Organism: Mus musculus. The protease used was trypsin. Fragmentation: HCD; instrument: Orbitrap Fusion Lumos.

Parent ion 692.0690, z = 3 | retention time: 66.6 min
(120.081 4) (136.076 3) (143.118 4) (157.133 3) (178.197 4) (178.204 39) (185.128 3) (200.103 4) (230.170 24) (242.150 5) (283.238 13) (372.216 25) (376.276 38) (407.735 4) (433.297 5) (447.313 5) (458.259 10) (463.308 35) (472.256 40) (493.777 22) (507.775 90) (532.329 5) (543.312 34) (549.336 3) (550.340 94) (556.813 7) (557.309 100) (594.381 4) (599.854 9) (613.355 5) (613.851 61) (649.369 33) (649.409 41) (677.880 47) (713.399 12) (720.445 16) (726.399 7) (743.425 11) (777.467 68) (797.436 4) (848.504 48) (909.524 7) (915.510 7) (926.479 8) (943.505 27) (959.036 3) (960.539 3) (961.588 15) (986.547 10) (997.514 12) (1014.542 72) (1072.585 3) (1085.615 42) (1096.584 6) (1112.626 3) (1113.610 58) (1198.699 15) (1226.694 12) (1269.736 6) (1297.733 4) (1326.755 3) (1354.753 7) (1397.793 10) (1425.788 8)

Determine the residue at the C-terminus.
Lysine (K)

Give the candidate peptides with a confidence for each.
(+229.16)-LREDAEAVLAGAVSSK(+229.16)
Assignment confidence: 99%

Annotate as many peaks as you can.
157.13 LA-CO internal, 185.13 LA internal, 200.10 AGA internal, 230.17 tag ion, 242.15 LAG internal, 372.22 b4(2+), 376.28 y1, 407.74 b5(2+), 463.31 y2, 472.26 b6(2+), 507.78 b7(2+), 532.33 y3-H2O, 550.34 y3, 557.31 b8(2+), 613.85 b9(2+), 649.37 b10(2+), 649.41 y4, 677.88 b11(2+), 713.40 b12(2+), 720.45 y5, 726.40 b4-NH3, 743.43 b4, 777.47 y6, 797.44 b5-NH3, 848.50 y7, 915.51 a6, 926.48 b6-NH3, 943.51 b6, 961.59 y8, 986.55 a7, 997.51 b7-NH3, 1014.54 b7, 1085.62 a8, 1096.58 b8-NH3, 1113.61 b8, 1198.70 a9, 1226.69 b9, 1269.74 a10, 1297.73 b10, 1326.76 a11, 1354.75 b11, 1397.79 a12, 1425.79 b12